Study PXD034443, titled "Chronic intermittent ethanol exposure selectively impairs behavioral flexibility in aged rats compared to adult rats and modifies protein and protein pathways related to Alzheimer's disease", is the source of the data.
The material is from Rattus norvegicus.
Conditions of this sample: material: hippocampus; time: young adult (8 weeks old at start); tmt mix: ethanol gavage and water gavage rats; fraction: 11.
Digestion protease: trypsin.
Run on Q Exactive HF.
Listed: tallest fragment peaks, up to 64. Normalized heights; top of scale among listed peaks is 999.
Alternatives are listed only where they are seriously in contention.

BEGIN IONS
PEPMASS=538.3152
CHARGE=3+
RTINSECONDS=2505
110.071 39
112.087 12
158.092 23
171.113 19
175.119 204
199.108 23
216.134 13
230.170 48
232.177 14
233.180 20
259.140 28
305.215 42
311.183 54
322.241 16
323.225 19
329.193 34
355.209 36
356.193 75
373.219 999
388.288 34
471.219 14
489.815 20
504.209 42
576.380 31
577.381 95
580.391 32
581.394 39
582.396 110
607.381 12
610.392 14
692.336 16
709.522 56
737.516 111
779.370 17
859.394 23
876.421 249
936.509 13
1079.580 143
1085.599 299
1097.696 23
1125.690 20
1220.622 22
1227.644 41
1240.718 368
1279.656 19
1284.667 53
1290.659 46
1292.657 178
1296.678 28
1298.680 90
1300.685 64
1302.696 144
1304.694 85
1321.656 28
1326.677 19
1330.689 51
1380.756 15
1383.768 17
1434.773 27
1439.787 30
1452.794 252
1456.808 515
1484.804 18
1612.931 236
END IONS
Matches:
- [TMTpro]-K[TMTpro]PSGFDPTR (0.99)
Chemical formula: C60[13C]14H119N15[15N]4O20; Monoisotopic mass: 1611.9230 Da; Intensity explained: 49%; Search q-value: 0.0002; Measured neutral mass: 1611.924 Da; Order taken from the database: P7-T8
Peak labels:
175.12  y1
373.22  y3
692.34  y6
779.37  y7
876.42  y8
737.52  b1
489.82  b4^2
1125.69  b5
1240.72  b6
158.09  y1-17
259.14  y2-17
355.21  y3-18
356.19  y3-17
471.22  y4-17
859.39  y8-17
709.52  a1
1097.70  a5
1612.93  precursor
171.11  int. PT-28
199.11  int. PT
504.21  int. PSGFD
112.09  immonium R-17
305.22  intact tag